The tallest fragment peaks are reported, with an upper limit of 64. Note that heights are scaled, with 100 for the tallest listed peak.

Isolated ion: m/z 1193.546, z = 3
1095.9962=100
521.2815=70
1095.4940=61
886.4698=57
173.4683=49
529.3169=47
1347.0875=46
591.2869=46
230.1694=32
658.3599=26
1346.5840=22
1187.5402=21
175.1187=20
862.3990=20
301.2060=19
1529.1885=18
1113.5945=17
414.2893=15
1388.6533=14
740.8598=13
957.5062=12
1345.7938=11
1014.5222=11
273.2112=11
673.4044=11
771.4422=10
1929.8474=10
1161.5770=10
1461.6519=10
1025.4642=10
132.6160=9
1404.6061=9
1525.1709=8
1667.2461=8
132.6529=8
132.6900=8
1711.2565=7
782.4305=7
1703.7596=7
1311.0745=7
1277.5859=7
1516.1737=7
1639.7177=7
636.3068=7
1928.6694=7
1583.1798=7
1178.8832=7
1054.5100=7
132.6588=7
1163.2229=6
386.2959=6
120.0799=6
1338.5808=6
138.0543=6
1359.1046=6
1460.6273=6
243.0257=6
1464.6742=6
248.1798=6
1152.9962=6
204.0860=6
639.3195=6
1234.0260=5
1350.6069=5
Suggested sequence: [TMT6plex]-ALDELDAGVC[Carbamidomethyl]DGMTYQEIADRYPEDFQAR via the M+1 peak (confidence 0.85) / [TMT6plex]-ALDELDAGVC[Carbamidomethyl]DGMTYQ[Deamidated]EIADRYPEDFQAR (confidence 0.05)
Either deamidation, or the instrument picked a heavier isotope.
Mods: a TMT 6/10/11-plex tag on the N-terminus and carbamidomethylation on C10; Theoretical neutral mass: 3576.6340 Da; Matched intensity: 72%; Backbone bonds with an ion: 17 of 28; From protein: fructose-2,6-bisphosphate 2-phosphatase (CTHT_0000660, G0RYV0); Location: 304-332; Taxon: Chaetomium thermophilum
Peak annotations (first sequence): 175.1187 -> y1 | 521.2815 -> y4 | 636.3068 -> y5 | 862.3990 -> y7 | 1025.4642 -> y8 | 591.2869 -> y9^2 | 740.8598 -> y12^2 | 1095.4940 -> y18^2 | 1311.0745 -> y22^2 | 1346.5840 -> y23^2 | 1525.1709 -> y26^2 | 301.2060 -> b1 | 414.2893 -> b2 | 529.3169 -> b3 | 658.3599 -> b4 | 771.4422 -> b5 | 886.4698 -> b6 | 957.5062 -> b7 | 1014.5222 -> b8 | 1113.5945 -> b9 | 1388.6533 -> b11 | 1529.1885 -> b25^2 | 1350.6069 -> y11-NH3 | 273.2112 -> a1 | 386.2959 -> a2 | 1187.5402 -> precursor-NH3^3 | 120.0799 -> imm(F) | 230.1694 -> whole tag | 1095.9962 -> y18^2 13C | 1347.0875 -> y23^2 13C

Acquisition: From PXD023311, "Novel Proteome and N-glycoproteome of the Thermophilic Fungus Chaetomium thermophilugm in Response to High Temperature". Biological source: Thermochaetoides thermophila. Experimental condition: strain: CGMCC 3.17990; material: mycelium; medium: CCM medium; time: 3 days growth; temperature: 30, 50 and 55 °C mixed in one TMT set; fraction: 5. Digestion of the proteins employed trypsin. Spectra from Q Exactive Plus, fragmentation method HCD.